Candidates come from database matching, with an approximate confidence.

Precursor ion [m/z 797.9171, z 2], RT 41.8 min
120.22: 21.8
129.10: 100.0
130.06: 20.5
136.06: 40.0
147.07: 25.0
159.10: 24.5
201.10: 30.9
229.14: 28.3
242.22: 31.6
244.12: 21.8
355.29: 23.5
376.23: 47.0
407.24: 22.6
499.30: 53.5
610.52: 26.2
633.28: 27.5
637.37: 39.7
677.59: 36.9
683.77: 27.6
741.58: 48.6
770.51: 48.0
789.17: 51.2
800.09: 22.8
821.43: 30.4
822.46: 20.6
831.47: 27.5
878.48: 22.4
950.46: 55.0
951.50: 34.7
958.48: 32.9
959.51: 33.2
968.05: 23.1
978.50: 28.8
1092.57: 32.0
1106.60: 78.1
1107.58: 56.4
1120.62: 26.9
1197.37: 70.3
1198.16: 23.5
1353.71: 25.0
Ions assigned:
147.07 → y1
677.59 → y5
821.43 → y7
950.46 → y8
1106.60 → y10
610.52 → y11++
683.77 → y12++
741.58 → y13++
229.14 → b2
376.23 → b3
831.47 → b8
129.10 → y1-H2O
201.10 → a2
789.17 → precursor-H2O++
120.22 → immonium F
136.06 → immonium Y
822.46 → y7 iso1
951.50 → y8 iso1
1107.58 → y10 iso1
Peptide: LDFIGVEGSNYPRK [99%]
Molecular formula: C72H111N19O22; Theoretical neutral mass: 1593.8151 Da; Source protein: Ubiquitin-associated protein 2-like (Ubap2l, Q80X50); Precursor neutral mass: 1593.820 Da; Order not fixed by the main ion series: G5-V6, N10-R13

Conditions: The sample under study is from Mus musculus. The study examines the order of chromatin and transcription changes during X chromosome loss of activity, induced by doxycycline-driven Xist expression in female mouse embryonic stem cells. To find HDAC3 interaction partners, anti-FLAG immunoprecipitations from endogenously 3xFLAG-tagged HDAC3 cells were compared with untagged parental cells by label-free mass spectrometry, in five replicates each. Sample conditions: strain: TX1072 female embryonic stem cell line or derived clone; material: embryonic stem cell nuclear extract; extract: anti-FLAG immunoprecipitation, on-bead digest. Proteins were subjected to digestion with trypsin. The mass spectrometer used was Orbitrap Fusion, with HCD as the fragmentation method. Fragment masses are of low resolution, good to about 0.5 m/z.